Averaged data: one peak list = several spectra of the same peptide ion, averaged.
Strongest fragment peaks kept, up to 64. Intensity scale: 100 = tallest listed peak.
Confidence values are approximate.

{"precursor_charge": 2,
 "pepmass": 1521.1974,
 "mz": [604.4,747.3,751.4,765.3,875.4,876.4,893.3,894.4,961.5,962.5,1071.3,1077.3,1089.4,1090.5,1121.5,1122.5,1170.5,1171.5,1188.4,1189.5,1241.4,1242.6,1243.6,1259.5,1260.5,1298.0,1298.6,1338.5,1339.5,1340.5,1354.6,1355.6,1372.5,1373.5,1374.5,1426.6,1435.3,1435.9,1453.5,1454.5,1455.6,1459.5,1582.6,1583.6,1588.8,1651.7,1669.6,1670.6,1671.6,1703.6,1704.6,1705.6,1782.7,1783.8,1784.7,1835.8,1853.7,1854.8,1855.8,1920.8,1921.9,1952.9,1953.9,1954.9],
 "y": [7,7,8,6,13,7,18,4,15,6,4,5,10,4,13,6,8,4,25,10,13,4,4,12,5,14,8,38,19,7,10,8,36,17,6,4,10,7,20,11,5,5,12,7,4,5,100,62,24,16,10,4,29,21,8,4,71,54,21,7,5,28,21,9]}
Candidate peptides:
#1 TAC[Carbamidomethyl]DLGFQPVVAISEDGC[Carbamidomethyl]C[Carbamidomethyl]PIFSC[Carbamidomethyl]IPK (confident)
Mods: carbamidomethylation on C3, carbamidomethylation on C18, carbamidomethylation on C19 and carbamidomethylation on C24 | Formula: C131H205N33O42S4 | Monoisotopic mass: 3040.3803 Da | Explained intensity: 86% | Bonds covered: 15 of 26 | Taxon: Gallus gallus | Residues whose order the peaks leave open: T1-A2, C3-D4, L5-F7, P9-V10, G17-C18, P20-I21, S23-K27
Peaks accounted for: y5 604.4, b7-18 747.3, y6 751.4, b7 765.3, b8-18 875.4, b8 893.3, b8 iso1 894.4, y8 961.5, y8 iso1 962.5, b10-18 1071.3, b10 1089.4, b10 iso1 1090.5, y9 1121.5, y9 iso1 1122.5, b11-18 1170.5, b11 1188.4, b11 iso1 1189.5, b12-18 or y22^2 1241.4, b12 1259.5, b12 iso1 1260.5, y23^2 1298.0, y11 1338.5, y11 iso1 1339.5, b13-18 1354.6, b13 1372.5, b13 iso1 1373.5, y25^2 1435.3, y12 1453.5, y12 iso1 1454.5, b14 1459.5, y13 1582.6, y13 iso1 1583.6, b15 1588.8, y14-18 1651.7, y14 1669.6, y14 iso1 1670.6, b16 1703.6, b16 iso1 1704.6, y15 1782.7, y15 iso1 1783.8, y16-18 1835.8, y16 1853.7, y16 iso1 1854.8, b18 1920.8, b18 iso1 1921.9, y17 1952.9, y17 iso1 1953.9

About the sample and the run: Derived from Gallus gallus. Fragmentation type: CID. MS2 resolution: low (0.5 m/z tolerance).